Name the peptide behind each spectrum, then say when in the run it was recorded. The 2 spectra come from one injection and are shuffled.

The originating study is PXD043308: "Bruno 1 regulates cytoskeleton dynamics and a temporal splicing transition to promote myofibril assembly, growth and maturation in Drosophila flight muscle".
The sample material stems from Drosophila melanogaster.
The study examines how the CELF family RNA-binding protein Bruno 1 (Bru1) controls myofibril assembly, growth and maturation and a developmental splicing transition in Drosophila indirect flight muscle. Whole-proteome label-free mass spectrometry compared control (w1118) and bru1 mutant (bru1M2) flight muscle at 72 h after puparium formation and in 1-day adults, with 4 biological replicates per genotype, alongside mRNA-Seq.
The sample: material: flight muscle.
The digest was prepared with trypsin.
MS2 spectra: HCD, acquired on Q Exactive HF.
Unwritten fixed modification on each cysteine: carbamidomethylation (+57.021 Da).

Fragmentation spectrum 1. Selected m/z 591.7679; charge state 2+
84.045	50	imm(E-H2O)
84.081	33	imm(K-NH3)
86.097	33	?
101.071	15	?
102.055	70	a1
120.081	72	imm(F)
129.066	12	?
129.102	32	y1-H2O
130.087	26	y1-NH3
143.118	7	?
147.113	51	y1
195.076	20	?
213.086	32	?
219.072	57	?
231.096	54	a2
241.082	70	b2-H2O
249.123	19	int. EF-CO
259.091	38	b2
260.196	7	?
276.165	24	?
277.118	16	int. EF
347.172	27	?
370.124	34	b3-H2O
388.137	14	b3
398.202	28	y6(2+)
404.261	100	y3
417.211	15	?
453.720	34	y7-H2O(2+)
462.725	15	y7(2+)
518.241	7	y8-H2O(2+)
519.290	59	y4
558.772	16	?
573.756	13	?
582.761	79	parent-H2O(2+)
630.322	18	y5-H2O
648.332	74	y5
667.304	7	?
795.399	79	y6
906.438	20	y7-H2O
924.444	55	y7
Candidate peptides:
#1 EEEFEN[+0.9840]TRK, 0.99
Recorded at 24.7 min

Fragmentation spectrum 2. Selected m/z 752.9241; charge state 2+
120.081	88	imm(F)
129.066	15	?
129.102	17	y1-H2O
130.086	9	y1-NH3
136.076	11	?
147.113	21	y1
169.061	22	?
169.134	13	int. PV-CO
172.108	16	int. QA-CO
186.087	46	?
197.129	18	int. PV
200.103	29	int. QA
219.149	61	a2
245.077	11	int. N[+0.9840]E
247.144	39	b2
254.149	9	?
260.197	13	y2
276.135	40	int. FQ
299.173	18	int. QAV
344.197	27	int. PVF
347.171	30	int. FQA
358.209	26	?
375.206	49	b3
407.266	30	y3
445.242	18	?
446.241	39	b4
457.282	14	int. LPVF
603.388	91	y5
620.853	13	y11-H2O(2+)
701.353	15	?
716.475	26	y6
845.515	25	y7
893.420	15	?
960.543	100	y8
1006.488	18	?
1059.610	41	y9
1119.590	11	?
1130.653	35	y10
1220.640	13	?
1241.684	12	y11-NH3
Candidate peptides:
#1 VFQAVN[+0.9840]ELPVFLK, 0.99
Recorded at 68.4 min